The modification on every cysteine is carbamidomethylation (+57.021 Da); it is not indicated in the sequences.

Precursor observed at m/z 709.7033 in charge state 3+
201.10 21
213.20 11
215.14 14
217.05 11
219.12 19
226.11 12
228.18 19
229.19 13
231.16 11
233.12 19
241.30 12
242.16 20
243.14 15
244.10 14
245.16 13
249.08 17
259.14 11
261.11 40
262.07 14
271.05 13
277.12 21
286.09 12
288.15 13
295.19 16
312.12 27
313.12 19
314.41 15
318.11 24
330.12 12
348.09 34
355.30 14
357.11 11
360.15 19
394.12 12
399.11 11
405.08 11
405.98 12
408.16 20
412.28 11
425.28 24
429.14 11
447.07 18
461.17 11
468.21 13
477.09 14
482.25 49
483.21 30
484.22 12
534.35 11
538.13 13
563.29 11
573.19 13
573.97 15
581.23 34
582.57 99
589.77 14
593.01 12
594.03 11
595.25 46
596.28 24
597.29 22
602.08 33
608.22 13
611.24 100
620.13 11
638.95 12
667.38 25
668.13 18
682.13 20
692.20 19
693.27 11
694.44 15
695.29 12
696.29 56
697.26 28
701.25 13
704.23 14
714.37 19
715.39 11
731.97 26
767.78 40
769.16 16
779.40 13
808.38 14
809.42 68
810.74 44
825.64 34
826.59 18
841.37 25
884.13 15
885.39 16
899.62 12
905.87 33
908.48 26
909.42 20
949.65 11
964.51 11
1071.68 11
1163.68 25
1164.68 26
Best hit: GEMEFAEIGPGTVLTGLIHR
Match confidence: 99%
Not ruled out: n/a
Elemental formula: C94H151N25O29S
Precursor mass error: +2.4 ppm
Share of listed intensity explained: 33%
Bonds covered: 13 of 19
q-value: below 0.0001
Protein's organism: Bacillus subtilis
Residues the ladder does not order: G1-M3, P10-T12, G16-L17, H19-R20
Annotation: 312.12 -> y2 | 425.28 -> y3 | 595.25 -> y5 | 696.29 -> y6 | 809.42 -> y7 | 908.48 -> y8 | 1163.68 -> y11 | 582.57 -> y11(2+) | 611.24 -> y12(2+) | 667.38 -> y13(2+) | 731.97 -> y14(2+) | 767.78 -> y15(2+) | 905.87 -> y17(2+) | 318.11 -> b3 | 447.07 -> b4 | 596.28 -> y5 13C | 697.26 -> y6 13C

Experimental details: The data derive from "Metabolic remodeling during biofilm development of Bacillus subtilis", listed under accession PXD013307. Organism of origin: Bacillus subtilis subsp. subtilis NCIB 3610 = ATCC 6051 = DSM 10. Conditions of this sample: strain: NCIB 3610; material: pellicle biofilm cells; time: 32 h. Digest: trypsin. Fragmentation: HCD. Fragment tolerance: 0.5 m/z.